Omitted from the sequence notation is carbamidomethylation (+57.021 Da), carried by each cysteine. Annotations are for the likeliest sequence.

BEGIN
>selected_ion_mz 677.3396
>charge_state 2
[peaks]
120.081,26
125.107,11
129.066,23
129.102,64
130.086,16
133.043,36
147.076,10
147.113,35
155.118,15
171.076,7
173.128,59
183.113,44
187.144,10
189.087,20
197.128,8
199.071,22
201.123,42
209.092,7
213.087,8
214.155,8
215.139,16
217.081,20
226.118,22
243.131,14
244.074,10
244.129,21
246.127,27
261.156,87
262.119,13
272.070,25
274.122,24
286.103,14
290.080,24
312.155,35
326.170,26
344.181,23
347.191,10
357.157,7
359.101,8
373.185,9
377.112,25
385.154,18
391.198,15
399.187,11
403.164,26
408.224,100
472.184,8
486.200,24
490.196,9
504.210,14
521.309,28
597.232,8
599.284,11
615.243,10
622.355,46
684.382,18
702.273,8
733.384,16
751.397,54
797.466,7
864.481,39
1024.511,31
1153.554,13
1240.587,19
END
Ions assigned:
- F immonium, 120.081
- y1-18, 129.102
- y1-17, 130.086
- C(cam) immonium, 133.043
- y1, 147.113
- a2, 173.128
- b2-18, 183.113
- internal TI-28, 187.144
- internal SE-28, 189.087
- internal TI-18, 197.128
- internal SE-18, 199.071
- b2, 201.123
- internal TI, 215.139
- internal SE, 217.081
- internal LE, 243.131
- y2-17, 244.129
- internal CL-28, 246.127
- y2, 261.156
- internal FN, 262.119
- internal EC-18, 272.070
- internal CL, 274.122
- internal EC, 290.080
- b3-18, 312.155
- internal LET-18, 326.170
- internal LET, 344.181
- internal SEC-18, 359.101
- internal SEC, 377.112
- internal ECL-18, 385.154
- y3-17, 391.198
- internal ECL, 403.164
- y3, 408.224
- b4-18, 472.184
- b4, 490.196
- internal CLET, 504.210
- y4, 521.309
- y5, 622.355
- y6-18, 733.384
- y6, 751.397
- y7, 864.481
- y8, 1024.511
- y9, 1153.554
- y10, 1240.587
Proposed peptide: LSECLETIFNK
Chance of being right: 99%
Lower-ranked matches: -
Mods: only the fixed ones
Formula: C59H96N14O20S
Monoisotopic mass: 1352.6646 Da
Mass error: +0.0 ppm
Cleavages seen: 10 of 10
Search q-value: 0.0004
Observed mass: 1352.665 Da
Order taken from the database: none

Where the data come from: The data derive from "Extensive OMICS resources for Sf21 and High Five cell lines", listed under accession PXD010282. Species in the dataset: Spodoptera frugiperda and Trichoplusia ni. Recorded for this sample: strain: Sf21; material: cells; extract: tryptic peptides, high pH reversed-phase prefractionated; method: MaxQuant Andromeda peak list, HCD FTMS. The sample was digested using trypsin. Charge deconvolution was applied to those fragments whose charge was readable.